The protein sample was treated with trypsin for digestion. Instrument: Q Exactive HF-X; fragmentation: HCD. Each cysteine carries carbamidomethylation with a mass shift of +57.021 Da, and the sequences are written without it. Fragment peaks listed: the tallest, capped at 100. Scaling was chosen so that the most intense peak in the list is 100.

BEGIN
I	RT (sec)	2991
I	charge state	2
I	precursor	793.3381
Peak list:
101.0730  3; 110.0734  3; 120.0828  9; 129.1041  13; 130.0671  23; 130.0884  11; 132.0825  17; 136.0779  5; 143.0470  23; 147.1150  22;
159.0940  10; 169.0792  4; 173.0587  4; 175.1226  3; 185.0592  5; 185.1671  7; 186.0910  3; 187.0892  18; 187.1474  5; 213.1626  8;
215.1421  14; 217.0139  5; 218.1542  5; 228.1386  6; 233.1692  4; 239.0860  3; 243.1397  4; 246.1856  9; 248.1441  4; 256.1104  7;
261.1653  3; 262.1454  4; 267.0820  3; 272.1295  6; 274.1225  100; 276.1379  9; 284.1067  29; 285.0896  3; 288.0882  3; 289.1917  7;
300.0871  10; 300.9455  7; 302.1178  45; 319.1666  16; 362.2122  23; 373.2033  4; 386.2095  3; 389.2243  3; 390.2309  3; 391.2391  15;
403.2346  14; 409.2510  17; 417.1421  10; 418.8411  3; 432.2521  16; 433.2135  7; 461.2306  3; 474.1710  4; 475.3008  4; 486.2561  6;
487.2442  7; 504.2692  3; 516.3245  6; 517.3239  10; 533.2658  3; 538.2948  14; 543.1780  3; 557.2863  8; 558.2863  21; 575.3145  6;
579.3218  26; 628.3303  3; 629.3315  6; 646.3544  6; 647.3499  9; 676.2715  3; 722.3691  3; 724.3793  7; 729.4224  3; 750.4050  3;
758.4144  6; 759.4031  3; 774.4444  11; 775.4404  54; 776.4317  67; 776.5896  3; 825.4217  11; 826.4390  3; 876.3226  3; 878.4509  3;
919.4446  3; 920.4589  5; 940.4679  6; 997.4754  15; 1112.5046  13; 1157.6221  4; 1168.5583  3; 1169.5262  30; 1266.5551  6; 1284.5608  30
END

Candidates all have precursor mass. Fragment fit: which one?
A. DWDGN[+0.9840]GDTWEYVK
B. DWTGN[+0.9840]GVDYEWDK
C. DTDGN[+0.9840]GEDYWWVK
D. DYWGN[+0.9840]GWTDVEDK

Answer: A
Matched b and y ions: 13 for A, 3 for B, 3 for C and 1 for D.

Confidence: 0.99
Fragment matches:
147.1150 y1 +K
246.1856 y2 +V
409.2510 y3 +Y
538.2948 y4 +E
724.3793 y5 +W
825.4217 y6 +T
997.4754 y8 +GD
1112.5046 y9 +N[+0.9840]
1169.5262 y10 +G
1284.5608 y11 +D
302.1178 b2 +DW
417.1421 b3 +D
474.1710 b4 +G
129.1041 y1-18
130.0884 y1-17
391.2391 y3-18
1266.5551 y11-18
284.1067 b2-18
274.1225 a2
288.0882 internal-DGN[+0.9840]
136.0779 immonium Y
159.0940 immonium W